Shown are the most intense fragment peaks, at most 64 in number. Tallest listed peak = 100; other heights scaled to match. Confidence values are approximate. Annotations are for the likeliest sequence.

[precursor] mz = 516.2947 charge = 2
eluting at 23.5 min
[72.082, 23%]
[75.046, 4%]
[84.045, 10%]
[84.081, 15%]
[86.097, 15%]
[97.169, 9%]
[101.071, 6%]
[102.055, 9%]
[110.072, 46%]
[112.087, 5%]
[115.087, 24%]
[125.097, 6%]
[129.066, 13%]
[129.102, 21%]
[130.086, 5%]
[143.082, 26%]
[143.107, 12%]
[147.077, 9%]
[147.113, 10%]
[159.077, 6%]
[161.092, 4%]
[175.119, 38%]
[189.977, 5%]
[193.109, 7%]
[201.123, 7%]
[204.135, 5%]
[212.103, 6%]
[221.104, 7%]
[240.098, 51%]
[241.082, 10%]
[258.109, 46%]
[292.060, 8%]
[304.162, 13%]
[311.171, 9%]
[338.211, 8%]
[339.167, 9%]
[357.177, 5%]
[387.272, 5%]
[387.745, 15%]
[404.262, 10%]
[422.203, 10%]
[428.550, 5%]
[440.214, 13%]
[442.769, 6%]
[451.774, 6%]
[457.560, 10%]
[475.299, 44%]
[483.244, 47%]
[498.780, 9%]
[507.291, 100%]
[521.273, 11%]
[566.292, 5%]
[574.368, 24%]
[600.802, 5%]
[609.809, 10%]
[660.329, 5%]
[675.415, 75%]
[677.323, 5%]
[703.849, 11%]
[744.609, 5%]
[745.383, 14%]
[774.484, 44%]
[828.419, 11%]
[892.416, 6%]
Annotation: 175.119 (y(1) +R), 404.262 (y(3) +TK), 475.299 (y(4) +A), 574.368 (y(5) +V), 675.415 (y(6) +T), 338.211 (y(6)++), 774.484 (y(7) +V), 387.745 (y(7)++), 451.774 (y(8)++ +Q), 258.109 (b(2) +EQ), 357.177 (b(3) +V), 442.769 (y(8)-H2O++), 240.098 (b(2)-H2O), 241.082 (b(2)-NH3), 339.167 (b(3)-H2O), 440.214 (b(4)-H2O), 102.055 (a(1)), 507.291 (precursor-H2O++), 201.123 (int. VT), 72.082 (immonium V), 84.045 (immonium E-H2O), 84.081 (immonium K-NH3), 101.071 (immonium Q), 112.087 (immonium R-NH3)
Top candidate: EQVTVATKR
Assignment confidence: near certain
Elemental formula: C43H78N14O15; Precursor mass error: -2.2 ppm; Share of listed intensity explained: 57%; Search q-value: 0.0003; Protein match: Muscle-specific protein 300 kDa (Msp300, M9MRD1); Location: 8545-8553; Precursor neutral mass: 1030.575 Da

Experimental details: Sample from Drosophila melanogaster. Conditions of this sample: strain: S2R+; material: cells; genotype: control knockdown (lacZ dsRNA). Protease for the digest: trypsin. The measurements used Q Exactive Plus as the mass spectrometer and HCD for fragmentation.